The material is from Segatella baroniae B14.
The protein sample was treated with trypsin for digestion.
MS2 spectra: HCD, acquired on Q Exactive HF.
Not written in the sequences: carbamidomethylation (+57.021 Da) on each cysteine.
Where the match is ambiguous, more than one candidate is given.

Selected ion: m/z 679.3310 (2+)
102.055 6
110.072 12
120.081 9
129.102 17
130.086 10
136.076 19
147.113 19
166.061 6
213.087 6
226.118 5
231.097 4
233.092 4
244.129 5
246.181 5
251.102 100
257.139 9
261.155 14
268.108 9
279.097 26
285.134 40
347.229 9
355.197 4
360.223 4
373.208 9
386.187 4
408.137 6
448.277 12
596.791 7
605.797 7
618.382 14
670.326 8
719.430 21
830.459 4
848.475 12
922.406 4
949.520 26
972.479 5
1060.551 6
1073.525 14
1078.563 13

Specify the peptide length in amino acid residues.
It contains 11 residues.

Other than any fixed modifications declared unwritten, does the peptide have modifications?
Nope.

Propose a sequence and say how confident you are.
FHTNYTSFVNK - 99%

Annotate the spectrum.
y1 at 147.113; y2 at 261.155; y3 at 360.223; y8 at 972.479; y9 at 1073.525; y10(2+) at 605.797; b2 at 285.134; y1-H2O at 129.102; y1-NH3 at 130.086; y2-NH3 at 244.129; y10-H2O(2+) at 596.791; a2 at 257.139; precursor-H2O(2+) at 670.326; Imm-H at 110.072; Imm-F at 120.081; Imm-Y at 136.076

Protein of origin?
Putative response regulator (PBR_0118, D8DXT5), residues 71 to 81.

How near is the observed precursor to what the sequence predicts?
Error in ppm: +0.9 (calculated m/z 679.3304).

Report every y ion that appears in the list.
y1, y2, y3, y8, y9 and y10.

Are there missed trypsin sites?
No missed sites.